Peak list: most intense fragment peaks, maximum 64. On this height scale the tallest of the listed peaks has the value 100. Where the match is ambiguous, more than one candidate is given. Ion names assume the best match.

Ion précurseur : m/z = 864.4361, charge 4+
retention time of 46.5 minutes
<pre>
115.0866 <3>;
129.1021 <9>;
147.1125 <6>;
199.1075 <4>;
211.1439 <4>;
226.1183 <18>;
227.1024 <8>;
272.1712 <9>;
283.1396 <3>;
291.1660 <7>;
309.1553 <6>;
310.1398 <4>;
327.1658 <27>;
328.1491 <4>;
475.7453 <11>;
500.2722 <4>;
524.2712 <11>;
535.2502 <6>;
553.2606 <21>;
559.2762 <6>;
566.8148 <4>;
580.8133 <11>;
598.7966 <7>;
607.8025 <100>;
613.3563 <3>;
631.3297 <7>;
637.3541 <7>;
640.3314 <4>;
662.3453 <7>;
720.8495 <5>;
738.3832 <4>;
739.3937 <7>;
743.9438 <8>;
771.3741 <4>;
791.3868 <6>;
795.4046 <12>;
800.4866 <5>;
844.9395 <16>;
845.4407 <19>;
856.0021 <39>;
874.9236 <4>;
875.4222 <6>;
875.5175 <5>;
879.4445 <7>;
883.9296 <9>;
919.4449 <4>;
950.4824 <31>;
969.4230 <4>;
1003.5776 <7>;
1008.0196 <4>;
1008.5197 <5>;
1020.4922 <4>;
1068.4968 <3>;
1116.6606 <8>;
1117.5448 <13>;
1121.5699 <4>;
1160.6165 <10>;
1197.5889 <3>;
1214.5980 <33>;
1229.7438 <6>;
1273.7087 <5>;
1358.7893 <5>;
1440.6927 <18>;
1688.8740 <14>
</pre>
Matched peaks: 147.1125 y1+, 662.3453 y6+, 791.3868 y7+, 919.4449 y8+, 1020.4922 y9+, 1117.5448 y10+, 559.2762 y10++, 1214.5980 y11+, 607.8025 y11++, 1440.6927 y13+, 720.8495 y13++, 771.3741 y14++, 883.9296 y16++, 631.3297 b6+, 879.4445 b8+, 950.4824 b9+, 475.7453 b9++, 524.2712 b10++, 1160.6165 b11+, 580.8133 b11++, 1273.7087 b12+, 637.3541 b12++, 738.3832 b14++, 795.4046 b15++, 1688.8740 b16+, 844.9395 b16++, 1008.0196 b19++, 129.1021 y1-H2O+, 598.7966 y11-H2O++, 874.9236 y16-H2O++, 875.4222 y16-NH3++, 199.1075 internal TP, 211.1439 internal PL, 226.1183 internal PQ, 227.1024 internal PE, 309.1553 internal PQT-H2O, 310.1398 internal TPE-H2O, 327.1658 internal PQT, 328.1491 internal TPE, 553.2606 internal PQTPE, 640.3314 internal PLLSDN, 845.4407 b16++ M+1, 1008.5197 b19++ M+1
Candidates:
1. GISHHVTFAPLLSDNVPQTPEPPTQESQSNVK, probability 0.99
Molecular formula: C151H236N42O51
Cleavages seen: 18 of 31
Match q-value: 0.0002
From protein: Tensin-2 (TNS2, Q63HR2)
Taxon: Homo sapiens
Observed mass: 3453.715 Da
Probably mixed in: ELKELIQKELTIGSK (2+, m/z 865.01): 291.1660 y3+, 500.2722 b4+, 613.3563 b5+, 875.5175 y8+, 1003.5776 y9+, 1116.6606 y10+, 1229.7438 y11+, 1358.7893 y12+

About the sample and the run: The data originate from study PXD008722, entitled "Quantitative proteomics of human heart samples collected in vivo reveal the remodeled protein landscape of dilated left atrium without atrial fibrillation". Material from Homo sapiens was analysed. Cleavage enzyme: trypsin. Run on Q Exactive, fragmented with HCD.